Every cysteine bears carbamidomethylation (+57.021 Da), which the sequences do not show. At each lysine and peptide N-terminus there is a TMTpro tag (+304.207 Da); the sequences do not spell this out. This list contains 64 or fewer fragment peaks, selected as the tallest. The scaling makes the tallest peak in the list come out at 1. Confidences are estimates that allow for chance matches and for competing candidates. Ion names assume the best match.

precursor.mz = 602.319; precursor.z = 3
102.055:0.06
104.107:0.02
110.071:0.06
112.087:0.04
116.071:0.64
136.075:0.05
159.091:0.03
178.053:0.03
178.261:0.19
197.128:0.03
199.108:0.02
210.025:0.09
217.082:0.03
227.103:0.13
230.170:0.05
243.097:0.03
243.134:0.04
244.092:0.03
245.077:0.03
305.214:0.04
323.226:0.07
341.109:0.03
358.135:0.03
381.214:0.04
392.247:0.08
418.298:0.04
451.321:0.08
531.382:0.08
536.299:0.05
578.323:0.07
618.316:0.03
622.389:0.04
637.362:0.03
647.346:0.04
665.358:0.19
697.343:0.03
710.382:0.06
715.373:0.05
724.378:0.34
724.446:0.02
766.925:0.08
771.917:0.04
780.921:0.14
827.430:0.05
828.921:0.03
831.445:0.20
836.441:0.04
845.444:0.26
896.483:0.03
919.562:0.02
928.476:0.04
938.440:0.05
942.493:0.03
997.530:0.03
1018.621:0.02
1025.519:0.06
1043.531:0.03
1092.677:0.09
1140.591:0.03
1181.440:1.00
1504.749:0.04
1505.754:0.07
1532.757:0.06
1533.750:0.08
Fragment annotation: 116.071 is y1 +P | 942.493 is y8 | 1043.531 is y9 +T | 1140.591 is y10 +P | 392.247 is b1 +S | 578.323 is b2 +W | 665.358 is b3 +S | 724.378 is b10(2+) | 780.921 is b11(2+) +L | 845.444 is b12(2+) +E | 227.103 is y2-H2O | 1025.519 is y9-H2O | 647.346 is b3-H2O | 715.373 is b10-H2O(2+) | 771.917 is b11-H2O(2+) | 836.441 is b12-H2O(2+) | 637.362 is a3 | 199.108 is PT internal | 243.134 is LE internal | 102.055 is immonium E | 112.087 is immonium R-NH3 | 159.091 is immonium W | 305.214 is intact tag
What it could be: {"SWSPTGERLELEP": "secure"}
Modified residues: only the fixed ones | Formula: C74[13C]7H126N18[15N]2O26 | Theoretical neutral mass: 1803.9328 Da | Backbone bonds with an ion: 8 of 12 | From protein: Hematopoietic progenitor cell antigen CD34 (Cd34, Q3TJP6) | Position in protein: 313-325 | Species: Mus musculus | Order taken from the database: G6-E10

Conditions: The sample material stems from Mus musculus. Conditions of this sample: material: heart. Proteins were digested with trypsin. The measurements used Orbitrap Fusion Lumos as the mass spectrometer and HCD for fragmentation.